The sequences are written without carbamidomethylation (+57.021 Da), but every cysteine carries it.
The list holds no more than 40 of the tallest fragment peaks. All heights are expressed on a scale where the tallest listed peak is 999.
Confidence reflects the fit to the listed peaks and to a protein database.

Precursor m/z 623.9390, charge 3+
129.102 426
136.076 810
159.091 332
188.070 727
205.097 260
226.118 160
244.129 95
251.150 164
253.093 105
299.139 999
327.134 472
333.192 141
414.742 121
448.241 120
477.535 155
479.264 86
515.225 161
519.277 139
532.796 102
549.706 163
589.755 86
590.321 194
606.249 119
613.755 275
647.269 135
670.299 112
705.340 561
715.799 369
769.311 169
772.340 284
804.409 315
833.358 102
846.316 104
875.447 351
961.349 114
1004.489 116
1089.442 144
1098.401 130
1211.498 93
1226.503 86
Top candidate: YYLHDDREGEGSDKW (strong)
Molecular formula: C82H112N22O29 | Mass error: -0.7 ppm | Backbone bonds with an ion: 6 of 14 | Protein: Thyroid hormone receptor-associated protein 3 (THRAP3, Q9Y2W1) | Position in protein: 880-894 | Organism: Homo sapiens | Order taken from the database: D6-D13
Peak identities: {"299.14": "a2", "136.08": "imm. Y", "327.13": "b2", "715.80": "y12 2+", "159.09": "imm. W", "772.34": "y13 2+", "205.10": "y1", "769.31": "b13 2+", "251.15": "int(LH)", "477.54": "y12 3+", "333.19": "y2", "647.27": "y11 2+", "253.09": "int(HD)", "833.36": "b14 2+", "244.13": "int(DK)", "589.76": "y10 2+"}

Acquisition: Taxonomy: Homo sapiens. Recorded for this sample: strain: SNU175. The experiment used HCD for fragmentation.